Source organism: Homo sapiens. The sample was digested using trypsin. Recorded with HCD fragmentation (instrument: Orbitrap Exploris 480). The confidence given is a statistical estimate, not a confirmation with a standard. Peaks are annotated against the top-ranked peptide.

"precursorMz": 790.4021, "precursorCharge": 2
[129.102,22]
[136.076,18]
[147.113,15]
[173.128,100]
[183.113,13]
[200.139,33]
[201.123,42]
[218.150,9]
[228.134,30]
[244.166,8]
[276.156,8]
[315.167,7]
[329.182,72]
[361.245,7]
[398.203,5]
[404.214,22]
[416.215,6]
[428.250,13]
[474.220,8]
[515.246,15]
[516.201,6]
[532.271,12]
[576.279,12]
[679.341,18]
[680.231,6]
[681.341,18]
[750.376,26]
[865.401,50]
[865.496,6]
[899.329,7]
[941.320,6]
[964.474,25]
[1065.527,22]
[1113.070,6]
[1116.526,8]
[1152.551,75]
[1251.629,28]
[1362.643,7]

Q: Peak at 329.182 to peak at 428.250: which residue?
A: Spacing 99.068 -> valine (V), residue mass 99.068.

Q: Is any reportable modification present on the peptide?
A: No, nothing to report.

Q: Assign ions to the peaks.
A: y1+ +K (147.113), y2+ +E (276.156), y4+ +GA (404.214), y5+ +Q (532.271), y6+ +F (679.341), y7+ +A (750.376), y8+ +D (865.401), y9+ +V (964.474), y10+ +T (1065.527), y11+ +S (1152.551), y12+ +V (1251.629), b2+ +TV (201.123), b3+ +Q (329.182), b4+ +V (428.250), y1-H2O+ (129.102), y5-NH3+ (515.246), y13-NH3+ (1362.643), y13-H2O++ (681.341), b2-H2O+ (183.113), a2+ (173.128), internal-VQ-CO (200.139), internal-VQ (228.134), internal-QVS (315.167), internal-QVST (416.215)

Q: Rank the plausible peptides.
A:
1. TVQVSTVDAFQGAEK (secure)

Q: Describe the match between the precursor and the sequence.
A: Computed m/z 790.4018, giving +0.4 ppm error.

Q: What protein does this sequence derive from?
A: 5'-3' DNA helicase ZGRF1 (ZGRF1, Q86YA3), residues 1987 to 2001.

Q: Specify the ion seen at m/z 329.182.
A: m/z 329.182 is labelled b3+, which refers to the first 3 residues (TVQ), charge 1+.